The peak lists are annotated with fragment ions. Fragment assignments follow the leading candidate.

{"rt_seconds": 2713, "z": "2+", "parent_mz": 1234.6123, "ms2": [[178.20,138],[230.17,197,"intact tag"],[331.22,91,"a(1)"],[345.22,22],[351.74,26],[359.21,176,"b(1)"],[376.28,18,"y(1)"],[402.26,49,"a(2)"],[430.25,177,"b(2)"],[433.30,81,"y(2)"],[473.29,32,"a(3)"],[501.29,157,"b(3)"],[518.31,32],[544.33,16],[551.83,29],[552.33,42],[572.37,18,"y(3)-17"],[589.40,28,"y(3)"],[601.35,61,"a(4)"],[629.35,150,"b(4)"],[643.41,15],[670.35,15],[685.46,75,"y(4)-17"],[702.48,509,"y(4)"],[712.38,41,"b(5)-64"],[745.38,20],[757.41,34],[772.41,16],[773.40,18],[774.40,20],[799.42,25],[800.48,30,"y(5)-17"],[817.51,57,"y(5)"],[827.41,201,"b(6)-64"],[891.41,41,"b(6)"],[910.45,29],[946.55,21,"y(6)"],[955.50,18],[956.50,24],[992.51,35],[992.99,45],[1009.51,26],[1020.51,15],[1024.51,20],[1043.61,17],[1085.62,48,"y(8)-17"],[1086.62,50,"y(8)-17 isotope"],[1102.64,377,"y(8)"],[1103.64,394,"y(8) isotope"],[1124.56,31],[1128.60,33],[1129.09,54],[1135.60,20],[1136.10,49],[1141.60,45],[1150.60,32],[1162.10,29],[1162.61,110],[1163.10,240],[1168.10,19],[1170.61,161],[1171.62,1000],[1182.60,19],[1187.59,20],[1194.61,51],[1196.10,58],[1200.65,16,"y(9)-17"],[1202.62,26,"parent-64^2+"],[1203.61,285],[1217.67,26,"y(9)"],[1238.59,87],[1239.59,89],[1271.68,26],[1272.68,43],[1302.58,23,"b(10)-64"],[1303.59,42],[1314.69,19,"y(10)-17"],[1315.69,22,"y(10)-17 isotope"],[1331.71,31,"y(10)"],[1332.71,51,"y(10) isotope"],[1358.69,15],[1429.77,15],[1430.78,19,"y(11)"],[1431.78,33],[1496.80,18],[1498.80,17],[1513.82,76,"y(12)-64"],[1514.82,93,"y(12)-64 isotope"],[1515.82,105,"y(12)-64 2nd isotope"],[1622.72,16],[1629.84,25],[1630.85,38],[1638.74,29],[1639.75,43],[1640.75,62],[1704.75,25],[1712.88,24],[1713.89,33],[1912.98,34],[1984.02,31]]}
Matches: {"[+229.1629]-EAAQM[+15.9949]DM[+15.9949]VNDGVEDLRGK[+229.1629]": "99%"}
Calculated monoisotopic mass: 2467.2089 Da | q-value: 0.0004 | Protein match: Glutathione S-transferase P 1 (Gstp1, P19157) | Position in protein: 86-103 | Measured neutral mass: 2467.210 Da | Residues whose order the peaks leave open: M5-D6, G11-V12

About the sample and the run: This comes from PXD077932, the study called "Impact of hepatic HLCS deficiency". The analysed material came from Mus musculus. Sample details: run type: fraction series; material: liver; genotype: Hlcs floxed; time: 24 h fasted; tmt mix: eGFP-injected control and iCre-injected Hlcs liver knockout; fraction: 9. Proteins were cut into peptides with trypsin. Fragmentation by HCD; spectra measured on Orbitrap Fusion Lumos.